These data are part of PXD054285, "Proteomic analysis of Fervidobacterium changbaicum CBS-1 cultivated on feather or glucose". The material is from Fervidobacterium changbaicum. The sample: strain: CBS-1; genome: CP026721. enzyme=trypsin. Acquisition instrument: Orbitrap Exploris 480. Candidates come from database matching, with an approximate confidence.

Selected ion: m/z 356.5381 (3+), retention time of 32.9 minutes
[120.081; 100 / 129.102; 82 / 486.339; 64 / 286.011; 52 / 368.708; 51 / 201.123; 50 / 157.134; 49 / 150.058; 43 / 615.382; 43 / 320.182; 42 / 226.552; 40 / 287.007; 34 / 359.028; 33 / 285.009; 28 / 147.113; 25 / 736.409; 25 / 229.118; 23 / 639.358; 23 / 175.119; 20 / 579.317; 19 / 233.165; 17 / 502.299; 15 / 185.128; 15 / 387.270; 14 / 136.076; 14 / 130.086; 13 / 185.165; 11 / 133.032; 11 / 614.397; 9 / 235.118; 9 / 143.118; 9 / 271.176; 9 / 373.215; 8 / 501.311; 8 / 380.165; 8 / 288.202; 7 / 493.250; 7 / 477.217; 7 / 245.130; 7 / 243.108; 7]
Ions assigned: immonium F (120.081) | y1-H2O (129.102) | y1-NH3 (130.086) | y1 (147.113) | a2 (157.134) | b2 (185.128) | y5^2 (320.182) | y6^2 (368.708) | internal HNQ (380.165) | internal PHNQ (477.217) | internal HNQL (493.250) | y4 (502.299) | y5 (639.358) | y6 (736.409)
ID: ALFPHNQLK (confidence 0.99)
Precursor error: +0.1 ppm | Matched intensity: 44% | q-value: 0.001 | From protein: DUF1015 domain-containing protein (CBS1_01140, A0ABX5QQ01) | Measured neutral mass: 1066.592 Da | Specificity: one end was not made by the enzyme | Residues whose order the peaks leave open: A1-L2, N6-L8